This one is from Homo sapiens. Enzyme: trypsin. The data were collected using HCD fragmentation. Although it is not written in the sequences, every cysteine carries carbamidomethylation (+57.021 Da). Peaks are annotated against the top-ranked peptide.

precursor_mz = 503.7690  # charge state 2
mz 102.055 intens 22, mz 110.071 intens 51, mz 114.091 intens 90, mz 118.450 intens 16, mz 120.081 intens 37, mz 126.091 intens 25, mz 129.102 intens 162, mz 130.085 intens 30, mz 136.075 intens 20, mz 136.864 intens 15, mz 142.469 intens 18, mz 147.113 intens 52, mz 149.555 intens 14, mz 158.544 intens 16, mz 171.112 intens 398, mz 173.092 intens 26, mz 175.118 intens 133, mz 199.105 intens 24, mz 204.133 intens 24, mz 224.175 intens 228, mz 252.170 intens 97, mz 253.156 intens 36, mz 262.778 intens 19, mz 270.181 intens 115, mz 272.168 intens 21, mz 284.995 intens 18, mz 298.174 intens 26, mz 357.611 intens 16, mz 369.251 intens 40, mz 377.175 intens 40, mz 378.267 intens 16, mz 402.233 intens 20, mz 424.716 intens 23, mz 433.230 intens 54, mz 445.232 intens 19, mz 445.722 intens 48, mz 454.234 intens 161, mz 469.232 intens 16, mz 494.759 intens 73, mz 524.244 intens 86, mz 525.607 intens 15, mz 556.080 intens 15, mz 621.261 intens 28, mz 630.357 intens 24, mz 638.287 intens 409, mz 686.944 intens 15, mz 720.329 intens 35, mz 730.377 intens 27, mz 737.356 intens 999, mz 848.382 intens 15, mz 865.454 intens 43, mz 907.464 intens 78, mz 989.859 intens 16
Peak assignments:
a1: 114.09
Imm-F: 120.08
y1: 175.12
b2-H2O: 252.17
b2-NH3: 253.16
b2: 270.18
b3: 369.25
y3: 377.18
y7-NH3++: 424.72
y7++: 433.23
p-H2O++: 494.76
y4: 524.24
y5-NH3: 621.26
b5: 630.36
y5: 638.29
y6-NH3: 720.33
y6: 737.36
y7: 865.45
Candidate peptides: {"[Acetyl]-VKVNFSDR": "very strong, 99%"}
PTMs: acetylation on the N-terminus; Molecular formula: C44H71N13O14; Matched intensity: 58%; Backbone bonds with an ion: 6 of 7